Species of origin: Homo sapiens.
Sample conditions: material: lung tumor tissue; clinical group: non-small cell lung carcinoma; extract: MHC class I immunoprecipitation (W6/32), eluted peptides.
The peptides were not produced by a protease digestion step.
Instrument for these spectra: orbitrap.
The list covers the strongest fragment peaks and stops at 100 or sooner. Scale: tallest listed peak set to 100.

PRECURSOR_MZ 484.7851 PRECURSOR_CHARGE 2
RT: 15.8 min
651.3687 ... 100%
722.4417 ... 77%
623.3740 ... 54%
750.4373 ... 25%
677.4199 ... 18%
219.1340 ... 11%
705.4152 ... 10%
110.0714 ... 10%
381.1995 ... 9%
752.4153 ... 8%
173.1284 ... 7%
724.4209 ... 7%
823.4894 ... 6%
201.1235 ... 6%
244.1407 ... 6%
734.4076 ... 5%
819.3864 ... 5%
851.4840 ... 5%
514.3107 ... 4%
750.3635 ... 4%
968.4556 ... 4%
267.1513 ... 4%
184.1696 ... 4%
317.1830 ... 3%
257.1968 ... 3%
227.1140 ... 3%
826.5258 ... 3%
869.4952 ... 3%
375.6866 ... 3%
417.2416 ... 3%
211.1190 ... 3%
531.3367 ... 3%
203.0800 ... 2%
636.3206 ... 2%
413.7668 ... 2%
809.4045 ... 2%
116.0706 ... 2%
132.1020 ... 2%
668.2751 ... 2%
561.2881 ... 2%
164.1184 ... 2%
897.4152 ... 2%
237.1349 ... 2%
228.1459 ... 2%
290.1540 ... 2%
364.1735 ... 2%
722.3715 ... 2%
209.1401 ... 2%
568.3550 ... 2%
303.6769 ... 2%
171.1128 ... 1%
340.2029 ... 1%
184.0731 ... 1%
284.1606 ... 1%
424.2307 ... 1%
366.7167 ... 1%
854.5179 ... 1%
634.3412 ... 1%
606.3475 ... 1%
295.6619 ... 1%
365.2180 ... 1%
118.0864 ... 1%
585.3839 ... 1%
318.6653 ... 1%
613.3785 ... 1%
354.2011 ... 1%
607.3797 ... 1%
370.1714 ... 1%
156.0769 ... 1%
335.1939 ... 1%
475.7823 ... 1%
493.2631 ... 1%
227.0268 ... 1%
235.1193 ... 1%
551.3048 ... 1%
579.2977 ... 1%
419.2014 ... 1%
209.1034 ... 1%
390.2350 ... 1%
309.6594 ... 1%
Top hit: ARKSAHVTV, probability 0.99
Modifications: none
Chemical formula: C41H73N15O12
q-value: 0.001
From protein: Nucleolar and spindle-associated protein 1 (NUSAP1, Q9BXS6)
Taxon: Homo sapiens
Explained peaks: 110.0714 (imm. H) | 118.0864 (y1) | 201.1235 (y2-H2O) | 211.1190 (b2-NH3) | 219.1340 (y2) | 228.1459 (b2) | 317.1830 (b6-H2O^2) | 366.7167 (b7-H2O^2) | 417.2416 (b8-H2O^2) | 424.2307 (KSAH internal) | 475.7823 (p-H2O^2) | 514.3107 (b5) | 623.3740 (a6) | 634.3412 (b6-NH3) | 651.3687 (b6) | 722.4417 (a7) | 750.4373 (b7) | 823.4894 (a8) | 851.4840 (b8)
Looks chimeric with: SRHPTGNSI/2 at m/z 484.75, with 132.1020 (y1) | 244.1407 (b2) | 381.1995 (b3) | 579.2977 (b5) | 636.3206 (b6) | 750.3635 (b7)